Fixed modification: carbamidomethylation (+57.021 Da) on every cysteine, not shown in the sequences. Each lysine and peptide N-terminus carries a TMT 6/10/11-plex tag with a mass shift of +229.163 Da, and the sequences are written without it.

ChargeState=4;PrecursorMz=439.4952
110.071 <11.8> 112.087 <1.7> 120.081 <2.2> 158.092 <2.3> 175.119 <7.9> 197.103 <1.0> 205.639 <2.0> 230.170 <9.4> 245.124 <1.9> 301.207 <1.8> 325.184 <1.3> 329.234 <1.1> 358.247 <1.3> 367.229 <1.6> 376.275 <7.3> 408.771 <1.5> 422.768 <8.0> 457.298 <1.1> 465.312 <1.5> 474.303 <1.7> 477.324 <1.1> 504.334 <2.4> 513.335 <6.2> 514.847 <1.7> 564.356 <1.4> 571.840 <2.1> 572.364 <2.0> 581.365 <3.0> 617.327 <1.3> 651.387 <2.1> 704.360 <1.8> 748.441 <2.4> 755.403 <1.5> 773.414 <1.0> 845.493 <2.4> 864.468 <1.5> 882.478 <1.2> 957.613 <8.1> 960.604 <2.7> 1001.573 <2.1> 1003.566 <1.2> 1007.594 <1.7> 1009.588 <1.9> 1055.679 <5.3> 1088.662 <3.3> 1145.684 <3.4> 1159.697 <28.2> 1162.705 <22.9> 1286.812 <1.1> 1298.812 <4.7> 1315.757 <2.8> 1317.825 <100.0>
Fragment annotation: 376.275 y1 +K, 477.324 y2 +T, 564.356 y3 +S, 651.387 y4 +S, 748.441 y5 +P, 845.493 y6 +P, 301.207 b1 +A, 773.414 b5, 755.403 b5-H2O, 110.071 imm H, 120.081 imm F, 230.170 whole tag
Possible peptides: {"AHTFSHPPSSTK": "90%"}
Modifications: only the fixed ones | Chemical formula: C73[13C]8H125N19[15N]2O22 | Calculated mass: 1753.9517 Da | Bond coverage: 8 of 11 | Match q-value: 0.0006 | Protein match: TBC1 domain family member 4 (TBC1D4, O60343) | Taxon: Homo sapiens

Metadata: The sample was sourced from Homo sapiens. The sample: material: esophageal biopsy; multiplexed: Barrett's esophagus, paired adjacent normal and non-Barrett's control biopsies. The protease used was trypsin. The mass spectrometer was Q Exactive HF-X. The peak lists were processed by MaxQuant, which moves fragments of known charge to their 1+ m/z.